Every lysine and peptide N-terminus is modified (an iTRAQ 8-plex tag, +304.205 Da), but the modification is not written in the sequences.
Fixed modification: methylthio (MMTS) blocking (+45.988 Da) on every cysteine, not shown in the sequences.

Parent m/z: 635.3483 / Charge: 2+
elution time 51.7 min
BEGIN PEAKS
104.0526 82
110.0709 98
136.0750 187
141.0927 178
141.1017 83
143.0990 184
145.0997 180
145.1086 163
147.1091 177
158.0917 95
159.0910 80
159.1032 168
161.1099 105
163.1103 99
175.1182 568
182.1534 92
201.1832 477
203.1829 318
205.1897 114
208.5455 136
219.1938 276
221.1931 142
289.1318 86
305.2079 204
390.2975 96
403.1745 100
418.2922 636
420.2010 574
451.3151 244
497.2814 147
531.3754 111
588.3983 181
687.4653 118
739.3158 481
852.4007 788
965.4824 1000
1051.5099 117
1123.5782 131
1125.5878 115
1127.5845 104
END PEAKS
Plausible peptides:
* IIGFDNMR 99%
Mods: only the fixed ones; Molecular formula: C49[13C]7H92N15[15N]O15S; Theoretical neutral mass: 1268.6854 Da; Intensity explained: 41%; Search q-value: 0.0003; Neutral mass: 1268.682 Da; Order not fixed by the main ion series: F4-D5, N6-M7
Marked peaks:
104.0526  M immonium
158.0917  y1-NH3
175.1182  y1
289.1318  y2-NH3
390.2975  a1
403.1745  y3-NH3
418.2922  b1
420.2010  y3
531.3754  b2
588.3983  b3
739.3158  y6
852.4007  y7

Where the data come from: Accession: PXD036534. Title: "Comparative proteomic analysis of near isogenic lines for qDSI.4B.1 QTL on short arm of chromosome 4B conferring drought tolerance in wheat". Sample from Triticum aestivum. The sample: strain: near-isogenic line pair qDSI.4B.1-8; material: flag leaf; time: 7 days after anthesis; fraction: 8. Protease for the digest: trypsin. Instrument: Q Exactive HF.